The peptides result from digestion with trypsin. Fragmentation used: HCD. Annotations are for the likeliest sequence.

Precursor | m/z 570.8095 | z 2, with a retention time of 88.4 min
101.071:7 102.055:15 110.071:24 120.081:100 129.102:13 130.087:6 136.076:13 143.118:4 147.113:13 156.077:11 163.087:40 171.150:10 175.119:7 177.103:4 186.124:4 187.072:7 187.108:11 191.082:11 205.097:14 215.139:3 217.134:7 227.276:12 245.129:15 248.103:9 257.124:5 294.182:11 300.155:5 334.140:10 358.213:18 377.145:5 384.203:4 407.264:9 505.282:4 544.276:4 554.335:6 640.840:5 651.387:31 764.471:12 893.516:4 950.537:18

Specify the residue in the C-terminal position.
K, lysine.

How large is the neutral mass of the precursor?
Applying (m/z − 1.00728) × 2 yields 1139.604 Da.

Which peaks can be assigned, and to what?
147.113 [y1 +K], 294.182 [y2 +F], 407.264 [y3 +L], 554.335 [y4 +F], 651.387 [y5 +P], 764.471 [y6 +L], 893.516 [y7 +E], 950.537 [y8 +G], 191.082 [b1 +[+43.0058]-F], 248.103 [b2 +G], 377.145 [b3 +E], 129.102 [y1-H2O], 130.087 [y1-NH3], 163.087 [a1], 187.072 [internal GE], 217.134 [internal PF-CO], 245.129 [internal PF], 300.155 [internal GEL], 358.213 [internal LPF], 505.282 [internal PFLF], 102.055 [immonium E], 120.081 [immonium F]

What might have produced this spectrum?
[+43.0058]-FGELPFLFK, 85%

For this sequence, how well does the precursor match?
Error +2.6 ppm vs. calculated m/z 570.8080.